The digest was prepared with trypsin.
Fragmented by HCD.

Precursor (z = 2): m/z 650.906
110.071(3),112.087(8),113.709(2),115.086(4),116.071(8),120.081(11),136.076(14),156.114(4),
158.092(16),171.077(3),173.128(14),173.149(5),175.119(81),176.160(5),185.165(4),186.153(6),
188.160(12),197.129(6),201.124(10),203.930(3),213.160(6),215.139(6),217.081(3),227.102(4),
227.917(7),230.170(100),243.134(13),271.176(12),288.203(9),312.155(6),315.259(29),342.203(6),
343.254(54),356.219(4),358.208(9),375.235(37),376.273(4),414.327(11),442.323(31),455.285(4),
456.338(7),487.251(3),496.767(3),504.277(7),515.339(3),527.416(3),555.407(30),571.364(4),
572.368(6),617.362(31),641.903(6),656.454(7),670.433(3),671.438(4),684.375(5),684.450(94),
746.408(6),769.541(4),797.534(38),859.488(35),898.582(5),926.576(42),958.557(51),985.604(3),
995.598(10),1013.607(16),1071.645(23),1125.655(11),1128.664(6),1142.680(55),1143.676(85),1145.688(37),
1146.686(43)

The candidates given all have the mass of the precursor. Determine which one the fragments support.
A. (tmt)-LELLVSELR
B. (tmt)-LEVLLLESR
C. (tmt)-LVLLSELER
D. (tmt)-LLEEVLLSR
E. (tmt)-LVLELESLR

(tmt)-LVLELESLR, option E.

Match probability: 0.99
Annotated peaks:
112.087  immonium R-NH3
158.092  y1-NH3
173.128  int. SL-CO
175.119  y1
185.165  int. VL-CO
201.124  int. SL
213.160  int. VL
215.139  int. LE-CO
217.081  int. ES
230.170  whole tag
243.134  int. LE
271.176  y2-NH3
288.203  y2
315.259  a1
342.203  int. VLE
343.254  b1
356.219  int. LEL
358.208  y3-NH3
375.235  y3
414.327  a2
442.323  b2
455.285  int. VLEL
487.251  y4-NH3
504.277  y4
527.416  a3
555.407  b3
617.362  y5
641.903  parent-H2O²⁺
656.454  a4
684.450  b4
746.408  y6
769.541  a5
797.534  b5
859.488  y7
898.582  a6
926.576  b6
958.557  y8
995.598  b7-H2O
1013.607  b7